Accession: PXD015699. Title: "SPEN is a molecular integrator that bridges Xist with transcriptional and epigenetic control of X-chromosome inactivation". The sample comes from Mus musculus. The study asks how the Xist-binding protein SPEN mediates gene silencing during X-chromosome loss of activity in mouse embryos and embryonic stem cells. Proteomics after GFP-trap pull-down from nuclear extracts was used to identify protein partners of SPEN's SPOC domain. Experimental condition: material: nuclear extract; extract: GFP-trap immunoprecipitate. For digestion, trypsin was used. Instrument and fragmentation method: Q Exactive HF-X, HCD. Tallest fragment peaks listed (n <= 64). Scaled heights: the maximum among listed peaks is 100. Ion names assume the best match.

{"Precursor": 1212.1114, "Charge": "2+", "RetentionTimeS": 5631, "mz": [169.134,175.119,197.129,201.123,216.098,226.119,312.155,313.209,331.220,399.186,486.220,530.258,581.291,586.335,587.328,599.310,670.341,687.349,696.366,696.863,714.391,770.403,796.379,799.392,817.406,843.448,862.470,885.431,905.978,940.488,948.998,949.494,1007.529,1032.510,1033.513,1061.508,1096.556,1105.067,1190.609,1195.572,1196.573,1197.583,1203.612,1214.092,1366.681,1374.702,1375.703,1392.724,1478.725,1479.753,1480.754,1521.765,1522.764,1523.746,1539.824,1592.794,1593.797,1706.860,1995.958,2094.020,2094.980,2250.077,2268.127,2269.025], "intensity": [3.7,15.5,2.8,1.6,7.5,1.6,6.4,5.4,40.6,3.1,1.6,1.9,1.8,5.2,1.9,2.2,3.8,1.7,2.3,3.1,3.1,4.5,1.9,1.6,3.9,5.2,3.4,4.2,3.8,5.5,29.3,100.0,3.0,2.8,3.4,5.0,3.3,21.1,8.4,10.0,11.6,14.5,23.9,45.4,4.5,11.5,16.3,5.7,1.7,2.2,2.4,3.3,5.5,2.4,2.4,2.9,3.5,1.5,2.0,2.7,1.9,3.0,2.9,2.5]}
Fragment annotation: 331.220 (y2), 948.998 (y16 2+), 1375.703 (y11-NH3 13C), 175.119 (y1), 1374.702 (y11-NH3), 216.098 (b2), 312.155 (internal PVD), 940.488 (y16-NH3 2+), 1522.764 (y12-NH3 13C), 313.209 (y2-H2O), 843.448 (y7-NH3), 885.431 (b9), 1593.797 (y13-NH3 13C), 1033.513 (b10 13C), 1521.765 (y12-NH3), 696.863 (y11 2+ 13C), 399.186 (internal PVDS), 1592.794 (y13-NH3), 1032.510 (b10), 696.366 (y11 2+), 530.258 (internal PFGID), 796.379 (b8-H2O), 486.220 (internal PVDSS)
What it could be:
#1 SQPVDSSLAFPWTFPFGIDRR: strong, 90%
Elemental formula: C113H163N29O31 | Precursor error: +0.5 ppm | Bond coverage: 6 of 20 | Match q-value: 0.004 | From protein: Zinc finger and BTB domain-containing protein 44 (Zbtb44, Q8R0A2) | Protein's organism: Mus musculus | Neutral mass: 2422.208 Da